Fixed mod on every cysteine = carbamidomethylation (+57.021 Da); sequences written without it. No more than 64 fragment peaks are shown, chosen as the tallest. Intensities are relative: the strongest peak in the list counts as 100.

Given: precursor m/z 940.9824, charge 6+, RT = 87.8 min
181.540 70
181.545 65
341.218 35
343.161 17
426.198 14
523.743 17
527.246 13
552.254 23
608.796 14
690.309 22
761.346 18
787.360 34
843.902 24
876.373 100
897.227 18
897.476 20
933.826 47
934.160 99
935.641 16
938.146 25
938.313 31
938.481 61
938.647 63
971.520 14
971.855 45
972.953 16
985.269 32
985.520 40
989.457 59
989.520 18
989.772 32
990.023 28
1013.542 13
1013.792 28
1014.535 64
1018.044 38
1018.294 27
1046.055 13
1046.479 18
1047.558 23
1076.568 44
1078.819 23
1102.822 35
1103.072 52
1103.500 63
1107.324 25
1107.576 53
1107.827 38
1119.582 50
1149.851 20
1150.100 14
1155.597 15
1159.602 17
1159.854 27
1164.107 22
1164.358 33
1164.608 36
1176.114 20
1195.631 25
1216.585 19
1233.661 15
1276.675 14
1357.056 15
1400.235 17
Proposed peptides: no peptide assigned
Precursor neutral mass: 5639.851 Da

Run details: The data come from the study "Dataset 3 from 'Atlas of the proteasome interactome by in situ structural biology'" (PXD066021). Organism of origin: Homo sapiens. Proteasomes in HCT116 cells with a biotin-tagged RPN11 subunit were crosslinked in situ with SDA and UV light. Crosslinked proteasomes were pulled down and analysed by crosslinking mass spectrometry to map interactions. Crosslinked peptides were enriched by size-exclusion and strong cation exchange fractionation. SDA in situ photo-crosslinking, streptavidin pulldown of RPN11-tagged proteasomes, TEV elution, digestion, peptide SEC then SCX fractionation, Orbitrap Eclipse with FAIMS and BoxCar acquisition. The sample: strain: HCT116; material: cells; genotype: RPN11 biotin-TEV tagged knock-in; treatment: in situ SDA UV crosslinking. Protease: trypsin. Instrument for these spectra: Orbitrap Eclipse.